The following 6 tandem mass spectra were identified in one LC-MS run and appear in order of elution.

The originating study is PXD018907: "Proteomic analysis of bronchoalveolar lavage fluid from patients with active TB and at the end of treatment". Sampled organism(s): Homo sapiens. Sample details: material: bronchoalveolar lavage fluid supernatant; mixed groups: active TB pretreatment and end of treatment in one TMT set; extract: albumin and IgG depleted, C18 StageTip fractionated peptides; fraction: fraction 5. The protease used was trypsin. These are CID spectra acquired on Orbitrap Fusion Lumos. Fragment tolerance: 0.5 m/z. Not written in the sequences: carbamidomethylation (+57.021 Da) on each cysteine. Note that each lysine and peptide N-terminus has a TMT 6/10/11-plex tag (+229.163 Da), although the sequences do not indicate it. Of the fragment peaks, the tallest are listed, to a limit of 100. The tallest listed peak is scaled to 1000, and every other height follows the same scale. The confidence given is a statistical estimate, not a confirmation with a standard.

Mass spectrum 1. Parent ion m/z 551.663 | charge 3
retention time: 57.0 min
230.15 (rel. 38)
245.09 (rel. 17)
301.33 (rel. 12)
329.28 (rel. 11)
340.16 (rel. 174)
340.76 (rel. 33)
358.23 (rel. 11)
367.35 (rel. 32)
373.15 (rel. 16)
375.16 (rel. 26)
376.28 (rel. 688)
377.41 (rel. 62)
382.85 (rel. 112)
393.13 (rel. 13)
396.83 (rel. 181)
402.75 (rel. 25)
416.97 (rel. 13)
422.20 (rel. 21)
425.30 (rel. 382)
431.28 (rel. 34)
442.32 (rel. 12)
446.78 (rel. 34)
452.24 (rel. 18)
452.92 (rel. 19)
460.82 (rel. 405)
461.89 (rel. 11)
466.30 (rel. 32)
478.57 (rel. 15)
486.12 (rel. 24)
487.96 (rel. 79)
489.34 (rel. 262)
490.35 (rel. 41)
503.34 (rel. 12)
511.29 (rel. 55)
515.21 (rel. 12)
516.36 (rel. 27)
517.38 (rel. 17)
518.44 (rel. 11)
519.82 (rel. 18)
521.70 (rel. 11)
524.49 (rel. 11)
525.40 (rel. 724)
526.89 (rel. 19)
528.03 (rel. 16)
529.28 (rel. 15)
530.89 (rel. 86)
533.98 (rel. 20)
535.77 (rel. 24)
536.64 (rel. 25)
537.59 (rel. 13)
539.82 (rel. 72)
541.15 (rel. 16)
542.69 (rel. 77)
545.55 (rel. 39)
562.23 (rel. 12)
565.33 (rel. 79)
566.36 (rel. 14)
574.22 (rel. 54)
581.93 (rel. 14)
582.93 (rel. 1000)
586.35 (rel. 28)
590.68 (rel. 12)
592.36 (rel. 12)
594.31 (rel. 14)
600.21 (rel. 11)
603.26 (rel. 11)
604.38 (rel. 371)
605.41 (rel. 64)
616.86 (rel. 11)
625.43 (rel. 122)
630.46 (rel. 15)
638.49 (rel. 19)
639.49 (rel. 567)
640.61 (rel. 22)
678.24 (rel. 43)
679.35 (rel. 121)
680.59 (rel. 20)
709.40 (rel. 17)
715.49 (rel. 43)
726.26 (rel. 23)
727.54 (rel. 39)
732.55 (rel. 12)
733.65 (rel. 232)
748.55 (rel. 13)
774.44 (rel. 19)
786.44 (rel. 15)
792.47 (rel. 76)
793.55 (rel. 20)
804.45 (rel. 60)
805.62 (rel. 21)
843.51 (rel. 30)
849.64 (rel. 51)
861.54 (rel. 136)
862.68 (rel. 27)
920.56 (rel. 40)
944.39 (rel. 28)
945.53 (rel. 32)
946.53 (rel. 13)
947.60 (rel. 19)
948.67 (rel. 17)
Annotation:
376.28 y1 +K
489.34 y2 +L
604.38 y3 +D
804.45 y5 +AE
402.75 y5++
861.54 y6 +G
431.28 y6++
487.96 y7++ +I
466.30 b2 +HV
565.33 b3 +V
679.35 b4 +N
340.16 b4++
792.47 b5 +I
396.83 b5++
849.64 b6 +G
425.30 b6++
920.56 b7 +A
460.82 b7++
525.40 b8++ +E
582.93 b9++ +D
639.49 b10++ +L
586.35 y3-H2O
715.49 y4-H2O
843.51 y6-H2O
377.41 y1 isotope
490.35 y2 isotope
566.36 b3 isotope
605.41 y3 isotope
793.55 b5 isotope
805.62 y5 isotope
862.68 y6 isotope
Ranking: {"HVVNIGAEDLK": "very high, 99%"}
Mods: only the fixed ones
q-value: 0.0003
Order not shown by the fragments: H1-V2

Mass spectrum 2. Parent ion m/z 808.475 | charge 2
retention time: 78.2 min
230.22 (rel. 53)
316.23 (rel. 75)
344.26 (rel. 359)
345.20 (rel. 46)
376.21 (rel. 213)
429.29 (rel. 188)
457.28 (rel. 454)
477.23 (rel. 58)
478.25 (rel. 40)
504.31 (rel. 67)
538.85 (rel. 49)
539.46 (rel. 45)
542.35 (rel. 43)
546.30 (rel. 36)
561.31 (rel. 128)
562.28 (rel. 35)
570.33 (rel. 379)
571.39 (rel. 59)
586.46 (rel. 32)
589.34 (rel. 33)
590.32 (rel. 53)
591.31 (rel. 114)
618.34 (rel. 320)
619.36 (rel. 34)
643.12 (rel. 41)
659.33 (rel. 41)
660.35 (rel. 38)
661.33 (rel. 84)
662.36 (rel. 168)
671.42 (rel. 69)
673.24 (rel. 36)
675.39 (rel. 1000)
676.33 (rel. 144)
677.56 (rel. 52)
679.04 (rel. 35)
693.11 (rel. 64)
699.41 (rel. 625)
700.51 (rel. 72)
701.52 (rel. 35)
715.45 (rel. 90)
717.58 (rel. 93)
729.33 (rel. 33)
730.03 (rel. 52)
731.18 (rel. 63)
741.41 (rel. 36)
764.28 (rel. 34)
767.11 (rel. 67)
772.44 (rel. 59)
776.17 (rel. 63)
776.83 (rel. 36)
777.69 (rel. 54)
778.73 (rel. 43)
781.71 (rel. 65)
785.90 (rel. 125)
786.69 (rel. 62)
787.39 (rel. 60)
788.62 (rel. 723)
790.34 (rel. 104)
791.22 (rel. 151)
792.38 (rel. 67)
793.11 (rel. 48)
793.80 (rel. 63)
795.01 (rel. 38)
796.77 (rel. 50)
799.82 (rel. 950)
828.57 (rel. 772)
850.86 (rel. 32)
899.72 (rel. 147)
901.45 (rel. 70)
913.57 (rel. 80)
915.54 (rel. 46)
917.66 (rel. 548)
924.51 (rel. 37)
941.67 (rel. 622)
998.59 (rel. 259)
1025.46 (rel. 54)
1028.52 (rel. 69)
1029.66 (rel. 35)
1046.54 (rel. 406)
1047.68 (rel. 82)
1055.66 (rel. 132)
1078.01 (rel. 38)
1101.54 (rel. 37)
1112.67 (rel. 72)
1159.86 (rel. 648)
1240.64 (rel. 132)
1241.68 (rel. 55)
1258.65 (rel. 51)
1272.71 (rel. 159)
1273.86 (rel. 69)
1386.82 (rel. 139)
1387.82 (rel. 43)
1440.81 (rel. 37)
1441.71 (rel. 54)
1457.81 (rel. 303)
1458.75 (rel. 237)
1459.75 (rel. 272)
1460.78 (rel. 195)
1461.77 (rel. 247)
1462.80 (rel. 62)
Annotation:
376.21 y1 +K
504.31 y2 +Q
561.31 y3 +G
618.34 y4 +G
675.39 y5 +G
788.62 y6 +I
917.66 y7 +E
1046.54 y8 +E
1159.86 y9 +L
1272.71 y10 +I
344.26 b1 +N
457.28 b2 +I
570.33 b3 +L
699.41 b4 +E
828.57 b5 +E
941.67 b6 +I
998.59 b7 +G
1055.66 b8 +G
1112.67 b9 +G
1240.64 b10 +Q
1028.52 y8-H2O
924.51 b6-NH3
316.23 a1
429.29 a2
542.35 a3
671.42 a4
913.57 a6
799.82 parent-H2O++
562.28 y3 isotope
571.39 b3 isotope
619.36 y4 isotope
676.33 y5 isotope
700.51 b4 isotope
1029.66 y8-H2O isotope
1047.68 y8 isotope
1241.68 b10 isotope
1273.86 y10 isotope
Ranking: {"NILEEIGGGQK": "very high, 99%"}
Mods: only the fixed ones
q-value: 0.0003
Order not shown by the fragments: none

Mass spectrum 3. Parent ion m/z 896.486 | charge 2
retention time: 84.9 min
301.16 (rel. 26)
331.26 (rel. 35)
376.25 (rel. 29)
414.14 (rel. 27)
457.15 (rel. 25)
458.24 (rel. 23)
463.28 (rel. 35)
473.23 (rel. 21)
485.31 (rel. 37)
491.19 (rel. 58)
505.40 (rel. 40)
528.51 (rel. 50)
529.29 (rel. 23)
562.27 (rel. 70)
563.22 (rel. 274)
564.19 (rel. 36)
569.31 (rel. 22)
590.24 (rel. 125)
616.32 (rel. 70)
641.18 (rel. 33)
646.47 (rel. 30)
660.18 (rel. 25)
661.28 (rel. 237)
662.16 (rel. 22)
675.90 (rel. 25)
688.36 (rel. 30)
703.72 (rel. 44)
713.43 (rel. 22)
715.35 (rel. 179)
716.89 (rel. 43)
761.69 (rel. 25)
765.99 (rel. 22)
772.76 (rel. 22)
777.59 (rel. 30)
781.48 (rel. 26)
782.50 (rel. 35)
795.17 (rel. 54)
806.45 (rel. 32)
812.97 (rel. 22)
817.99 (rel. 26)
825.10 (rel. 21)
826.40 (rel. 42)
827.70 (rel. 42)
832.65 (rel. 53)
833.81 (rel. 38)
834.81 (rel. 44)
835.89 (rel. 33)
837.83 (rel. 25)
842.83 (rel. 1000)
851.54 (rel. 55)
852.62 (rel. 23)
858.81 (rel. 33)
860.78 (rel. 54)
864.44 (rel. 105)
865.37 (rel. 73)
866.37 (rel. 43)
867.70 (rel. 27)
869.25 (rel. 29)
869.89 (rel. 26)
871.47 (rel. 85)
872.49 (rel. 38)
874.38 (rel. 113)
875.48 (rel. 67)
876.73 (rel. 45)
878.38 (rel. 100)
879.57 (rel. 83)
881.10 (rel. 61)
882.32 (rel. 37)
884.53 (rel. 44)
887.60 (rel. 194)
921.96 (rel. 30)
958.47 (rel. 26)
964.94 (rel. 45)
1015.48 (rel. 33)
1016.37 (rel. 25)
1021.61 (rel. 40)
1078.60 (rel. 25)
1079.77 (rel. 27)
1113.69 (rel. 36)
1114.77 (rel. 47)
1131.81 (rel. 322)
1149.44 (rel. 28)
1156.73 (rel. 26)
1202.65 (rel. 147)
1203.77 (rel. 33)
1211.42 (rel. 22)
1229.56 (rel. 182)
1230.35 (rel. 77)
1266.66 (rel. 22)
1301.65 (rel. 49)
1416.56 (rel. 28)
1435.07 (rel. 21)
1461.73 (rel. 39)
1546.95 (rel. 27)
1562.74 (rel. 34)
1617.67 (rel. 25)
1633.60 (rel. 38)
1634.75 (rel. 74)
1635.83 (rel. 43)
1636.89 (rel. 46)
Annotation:
563.22 y4
1202.65 y11
1301.65 y12 +V
1461.73 y13 +C
331.26 b1 +T
491.19 b2 +C
590.24 b3 +V
661.28 b4 +A
871.47 b6 +PL
958.47 b7 +S
1015.48 b8 +G
1229.56 b10 +VD
473.23 b2-H2O
463.28 a2
562.27 a3
887.60 parent-H2O++
564.19 y4 isotope
662.16 b4 isotope
872.49 b6 isotope
1016.37 b8 isotope
1203.77 y11 isotope
Ranking: {"TCVAPLSGVDFQLR": "very high, 99%"}
Mods: only the fixed ones
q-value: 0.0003
Order not shown by the fragments: P5-L6, V9-D10, F11-R14

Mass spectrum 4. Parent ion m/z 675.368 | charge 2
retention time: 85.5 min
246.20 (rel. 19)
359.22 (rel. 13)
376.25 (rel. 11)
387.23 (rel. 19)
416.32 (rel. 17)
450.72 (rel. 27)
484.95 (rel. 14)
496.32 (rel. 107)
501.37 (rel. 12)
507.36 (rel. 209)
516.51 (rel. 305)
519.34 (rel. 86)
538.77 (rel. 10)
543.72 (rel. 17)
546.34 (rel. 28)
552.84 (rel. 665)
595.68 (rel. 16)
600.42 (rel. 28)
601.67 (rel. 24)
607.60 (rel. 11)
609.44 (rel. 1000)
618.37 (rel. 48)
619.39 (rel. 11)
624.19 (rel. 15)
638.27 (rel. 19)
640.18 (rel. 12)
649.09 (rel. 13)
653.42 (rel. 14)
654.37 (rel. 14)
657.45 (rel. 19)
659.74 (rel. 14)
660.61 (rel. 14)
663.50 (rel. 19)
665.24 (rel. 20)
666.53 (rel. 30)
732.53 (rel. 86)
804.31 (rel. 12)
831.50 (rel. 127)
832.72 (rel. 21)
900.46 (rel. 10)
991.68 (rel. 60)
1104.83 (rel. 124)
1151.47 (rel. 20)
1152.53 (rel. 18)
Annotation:
246.20 y2 +LN
519.34 y4 +CL
618.37 y5 +V
546.34 b4
732.53 b6 +SV
831.50 b7 +V
991.68 b8 +C
1104.83 b9 +L
600.42 y5-H2O
666.53 parent-H2O++
619.39 y5 isotope
Ranking: {"SGTASVVCLLN": "high, 90%"}
Mods: only the fixed ones
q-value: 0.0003
Order not shown by the fragments: S1-A4, S5-V6, L10-N11

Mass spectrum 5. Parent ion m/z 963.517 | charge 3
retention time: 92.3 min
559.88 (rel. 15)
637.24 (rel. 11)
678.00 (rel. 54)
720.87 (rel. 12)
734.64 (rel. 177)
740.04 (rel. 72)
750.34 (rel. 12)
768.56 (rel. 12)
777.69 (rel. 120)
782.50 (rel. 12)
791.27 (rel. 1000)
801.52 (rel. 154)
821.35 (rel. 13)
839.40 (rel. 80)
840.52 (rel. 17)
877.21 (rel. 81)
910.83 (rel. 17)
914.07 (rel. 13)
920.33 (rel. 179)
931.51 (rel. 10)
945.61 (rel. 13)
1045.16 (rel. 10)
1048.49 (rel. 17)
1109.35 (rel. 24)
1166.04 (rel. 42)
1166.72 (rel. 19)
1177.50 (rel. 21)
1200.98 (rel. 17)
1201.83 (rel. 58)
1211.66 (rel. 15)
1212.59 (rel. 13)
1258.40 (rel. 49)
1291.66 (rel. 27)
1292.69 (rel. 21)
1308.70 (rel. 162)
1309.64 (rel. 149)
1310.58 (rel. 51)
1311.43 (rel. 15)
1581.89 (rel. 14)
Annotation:
801.52 y7
1308.70 y12
1258.40 y22++
678.00 b10++
734.64 b11++ +L
791.27 b12++ +L
1109.35 b18++
740.04 b18+++
1166.04 b19++ +L
777.69 b19+++
1291.66 y12-NH3
839.40 b13++ or y22+++
877.21 y16-H2O++ or b22+++
1292.69 y12-NH3 isotope
1309.64 y12 isotope
Ranking: {"SGNTFRPEVHLLPPPSEELALNEL": "high, 90%"}
Mods: only the fixed ones
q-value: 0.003
Order not shown by the fragments: S1-G2, N3-H10, P13-E17, A20-L24

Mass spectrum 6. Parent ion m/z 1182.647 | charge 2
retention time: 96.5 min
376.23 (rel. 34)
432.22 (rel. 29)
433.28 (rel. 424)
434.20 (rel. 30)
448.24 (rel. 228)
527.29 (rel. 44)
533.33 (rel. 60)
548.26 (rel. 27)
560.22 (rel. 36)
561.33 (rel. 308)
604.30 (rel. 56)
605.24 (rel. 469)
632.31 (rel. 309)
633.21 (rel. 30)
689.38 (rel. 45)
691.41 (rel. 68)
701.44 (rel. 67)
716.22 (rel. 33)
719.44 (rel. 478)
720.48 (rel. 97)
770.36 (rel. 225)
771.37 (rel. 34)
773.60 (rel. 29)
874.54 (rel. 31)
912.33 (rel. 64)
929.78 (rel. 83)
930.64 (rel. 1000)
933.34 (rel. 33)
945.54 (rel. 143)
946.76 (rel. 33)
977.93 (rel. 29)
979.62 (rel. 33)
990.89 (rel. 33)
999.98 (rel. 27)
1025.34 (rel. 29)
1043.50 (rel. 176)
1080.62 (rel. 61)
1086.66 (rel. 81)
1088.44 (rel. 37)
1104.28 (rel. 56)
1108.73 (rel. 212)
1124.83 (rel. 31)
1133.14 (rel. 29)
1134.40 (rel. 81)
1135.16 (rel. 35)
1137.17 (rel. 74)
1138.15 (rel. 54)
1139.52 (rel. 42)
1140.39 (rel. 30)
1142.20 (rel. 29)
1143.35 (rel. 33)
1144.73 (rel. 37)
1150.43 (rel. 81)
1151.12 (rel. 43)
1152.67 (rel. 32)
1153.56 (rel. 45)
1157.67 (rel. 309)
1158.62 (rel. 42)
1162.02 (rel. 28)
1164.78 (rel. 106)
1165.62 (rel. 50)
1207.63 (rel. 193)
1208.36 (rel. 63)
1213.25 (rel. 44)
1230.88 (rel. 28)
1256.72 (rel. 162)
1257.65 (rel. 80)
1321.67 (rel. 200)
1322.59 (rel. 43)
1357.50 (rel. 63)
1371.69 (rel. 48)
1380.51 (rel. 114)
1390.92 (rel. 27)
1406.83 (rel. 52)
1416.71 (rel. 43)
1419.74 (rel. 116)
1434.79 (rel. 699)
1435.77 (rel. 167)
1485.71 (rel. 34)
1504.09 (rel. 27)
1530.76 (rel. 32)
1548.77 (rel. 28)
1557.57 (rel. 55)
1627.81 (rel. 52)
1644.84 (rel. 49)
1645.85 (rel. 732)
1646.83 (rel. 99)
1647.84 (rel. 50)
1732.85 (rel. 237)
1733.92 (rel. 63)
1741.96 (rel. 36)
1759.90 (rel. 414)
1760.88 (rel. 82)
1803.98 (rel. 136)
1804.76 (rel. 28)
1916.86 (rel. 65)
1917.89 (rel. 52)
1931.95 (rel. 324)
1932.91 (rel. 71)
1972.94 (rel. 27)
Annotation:
376.23 y1 +K
433.28 y2 +G
548.26 y3 +N[+0.9840]
605.24 y4 +G
930.64 y7 +PIN[+0.9840]
1043.50 y8 +L
1157.67 y9 +N
1256.72 y10 +V
1419.74 y11 +Y
1548.77 y12 +E
1645.85 y13 +P
1732.85 y14 +S
1803.98 y15 +A
448.24 b2 +AF
561.33 b3 +L
632.31 b4 +A
719.44 b5 +S
945.54 b7 +PE
1108.73 b8 +Y
1207.63 b9 +V
1321.67 b10 +N
1434.79 b11 +L
1644.84 b13 +PI
1759.90 b14 +N[+0.9840]
1931.95 b16 +GN[+0.9840]
1530.76 y12-H2O
701.44 b5-H2O
1416.71 b11-H2O
1741.96 b14-H2O
533.33 a3
604.30 a4
691.41 a5
1080.62 a8
434.20 y2 isotope
633.21 b4 isotope
1158.62 y9 isotope
1257.65 y10 isotope
1322.59 b10 isotope
1435.77 b11 isotope
1646.83 y13 isotope
1733.92 y14 isotope
1760.88 b14 isotope
1932.91 b16 isotope
Ranking: {"AFLASPEYVNLPIN[+0.9840]GN[+0.9840]GK": "very high, 99%"}
Mods: deamidation on N14 and deamidation on N16
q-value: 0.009
Order not shown by the fragments: A1-F2, P12-I13